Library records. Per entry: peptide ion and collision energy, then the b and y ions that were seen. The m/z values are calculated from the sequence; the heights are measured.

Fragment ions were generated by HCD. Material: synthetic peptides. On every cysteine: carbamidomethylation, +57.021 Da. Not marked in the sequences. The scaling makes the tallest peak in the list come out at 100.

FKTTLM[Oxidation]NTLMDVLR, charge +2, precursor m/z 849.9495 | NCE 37
175.119 (90) [y1]
276.171 (60) [b2]
288.203 (16) [y2]
387.271 (100) [y3]
633.339 (26) [y5]
746.423 (21) [y6]
847.471 (30) [y7]
961.514 (79) [y8]
1108.549 (23) [y9]

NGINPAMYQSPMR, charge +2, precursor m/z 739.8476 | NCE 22
172.072 (16) [b2]
175.119 (2) [y1]
285.156 (60) [b3]
306.159 (1) [y2]
399.199 (41) [b4]
403.212 (9) [y3]
490.244 (14) [y4]
492.225 (1) [y8²⁺]
496.251 (2) [b5]
540.752 (21) [y9²⁺]
567.289 (4) [b6]
597.773 (37) [y10²⁺]
618.303 (10) [y5]
654.315 (5) [y11²⁺]
682.826 (4) [y12²⁺]
698.329 (6) [b7]
781.366 (27) [y6]
861.392 (3) [b8]
912.407 (15) [y7]
983.444 (6) [y8]
989.451 (3) [b9]
1076.483 (3) [b10]
1080.496 (100) [y9]
1194.539 (66) [y10]
1304.576 (1) [b12]
1307.624 (1) [y11]

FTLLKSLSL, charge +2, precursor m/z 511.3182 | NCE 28
132.102 (25) [y1]
219.134 (32) [y2]
249.123 (55) [b2]
362.207 (8) [b3]
387.260 (6) [y7²⁺]
419.250 (2) [y4]
437.784 (2) [y8²⁺]
475.292 (5) [b4]
547.345 (38) [y5]
603.386 (2) [b5]
660.429 (59) [y6]
690.419 (5) [b6]
773.513 (100) [y7]
803.503 (7) [b7]
874.561 (29) [y8]
890.535 (12) [b8]

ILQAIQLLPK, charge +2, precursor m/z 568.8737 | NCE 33
147.113 (8) [y1]
227.175 (49) [b2]
244.166 (100) [y2]
299.700 (1) [y5²⁺]
355.234 (44) [b3]
356.242 (8) [y6²⁺]
357.250 (26) [y3]
426.271 (56) [b4]
455.790 (5) [y8²⁺]
470.334 (16) [y4]
512.332 (4) [y9²⁺]
539.355 (27) [b5]
598.392 (25) [y5]
667.414 (22) [b6]
711.476 (30) [y6]
780.498 (6) [b7]
782.513 (63) [y7]
910.572 (62) [y8]
1023.656 (11) [y9]

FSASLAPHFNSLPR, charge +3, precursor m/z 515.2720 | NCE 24
175.119 (1) [y1]
235.108 (26) [b2]
272.172 (2) [y2]
306.145 (1) [b3]
367.203 (1) [y6²⁺]
385.256 (1) [y3]
393.177 (2) [b4]
406.208 (1) [b8²⁺]
435.733 (8) [y7²⁺]
472.288 (1) [y4]
479.743 (1) [b9²⁺]
484.259 (40) [y8²⁺]
506.261 (1) [b5]
519.778 (20) [y9²⁺]
576.320 (17) [y10²⁺]
586.331 (3) [y5]
619.836 (46) [y11²⁺]
636.822 (1) [b12²⁺]
655.354 (100) [y12²⁺]
698.870 (56) [y13²⁺]
733.399 (5) [y6]
811.410 (1) [b8]
870.458 (2) [y7]
967.511 (17) [y8]
1038.548 (2) [y9]
1151.632 (1) [y10]

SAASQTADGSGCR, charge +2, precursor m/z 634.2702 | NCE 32
159.076 (65) [b2]
230.114 (35) [b3]
317.146 (12) [b4]
536.225 (51) [y5]
546.252 (9) [b6]
651.252 (38) [y6]
722.289 (69) [y7]
823.336 (100) [y8]
951.395 (30) [y9]
1038.427 (34) [y10]
1109.464 (11) [y11]

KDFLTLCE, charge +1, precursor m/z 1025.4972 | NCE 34
244.129 (100) [b2]
308.091 (87) [y2]
391.198 (54) [b3]
421.175 (17) [y3]
504.282 (80) [b4]
522.223 (10) [y4]
605.329 (66) [b5]
635.307 (7) [y5]
718.413 (72) [b6]
782.375 (5) [y6]
878.444 (21) [b7]

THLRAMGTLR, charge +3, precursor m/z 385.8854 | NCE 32
175.119 (48) [y1]
239.114 (14) [b2]
254.653 (4) [b4²⁺]
288.203 (6) [y2]
289.160 (1) [y5²⁺]
352.198 (56) [b3]
384.203 (2) [b7²⁺]
389.251 (3) [y3]
402.729 (13) [y7²⁺]
434.727 (2) [b8²⁺]
446.272 (17) [y4]
459.271 (100) [y8²⁺]
491.269 (1) [b9²⁺]
527.801 (20) [y9²⁺]
577.313 (5) [y5]
579.336 (1) [b5]
648.350 (15) [y6]
767.398 (2) [b7]

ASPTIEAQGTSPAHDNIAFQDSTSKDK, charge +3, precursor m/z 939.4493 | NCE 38
147.113 (25) [y1]
159.076 (37) [b2]
256.129 (31) [b3]
262.140 (66) [y2]
357.177 (11) [b4]
390.235 (58) [y3]
477.267 (74) [y4]
578.314 (30) [y5]
620.314 (14) [y11²⁺]
665.346 (100) [y6]
780.373 (66) [y7]
789.363 (10) [b16²⁺]
803.379 (31) [y14²⁺]
838.897 (10) [y15²⁺]
887.424 (44) [y16²⁺]
908.432 (52) [y8]
930.940 (19) [y17²⁺]
1009.974 (29) [y19²⁺]
1055.500 (71) [y9]
1109.522 (35) [y21²⁺]
1126.537 (96) [y10]
1230.585 (13) [y23²⁺]
1239.622 (18) [y11]
1353.664 (37) [y12]
1468.691 (37) [y13]
1605.750 (19) [y14]
1773.840 (18) [y16]

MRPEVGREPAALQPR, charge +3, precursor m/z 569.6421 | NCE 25
175.119 (14) [y1]
288.149 (20) [b2]
376.724 (10) [y7²⁺]
413.721 (20) [b7²⁺]
478.243 (34) [b8²⁺]
513.314 (5) [y4]
514.244 (12) [b4]
584.352 (6) [y5]
597.341 (32) [y11²⁺]
654.348 (8) [b12²⁺]
710.389 (100) [y13²⁺]
718.377 (25) [b13²⁺]
752.441 (39) [y7]
881.484 (6) [y8]

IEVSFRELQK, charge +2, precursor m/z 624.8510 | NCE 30
147.113 (26) [y1]
243.134 (100) [b2]
275.171 (11) [y2]
342.202 (9) [b3]
388.255 (7) [y3]
429.234 (2) [b4]
431.227 (1) [b7²⁺]
454.253 (8) [y7²⁺]
487.769 (1) [b8²⁺]
503.788 (68) [y8²⁺]
517.298 (3) [y4]
551.798 (1) [b9²⁺]
568.309 (45) [y9²⁺]
673.399 (7) [y5]
732.404 (8) [b6]
820.468 (16) [y6]
861.446 (17) [b7]
907.500 (64) [y7]
974.531 (26) [b8]
1006.568 (82) [y8]
1102.589 (39) [b9]
1135.611 (23) [y9]

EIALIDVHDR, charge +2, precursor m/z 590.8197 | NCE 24
175.119 (11) [y1]
243.134 (35) [b2]
290.146 (9) [y2]
314.171 (54) [b3]
321.154 (2) [y5²⁺]
377.696 (12) [y6²⁺]
427.205 (19) [y3]
427.255 (37) [b4]
434.238 (21) [y7²⁺]
469.756 (78) [y8²⁺]
526.273 (18) [y4]
526.298 (2) [y9²⁺]
540.339 (9) [b5]
641.300 (94) [y5]
655.366 (4) [b6]
754.384 (100) [y6]
867.468 (48) [y7]
891.493 (3) [b8]
938.505 (87) [y8]
1006.520 (4) [b9]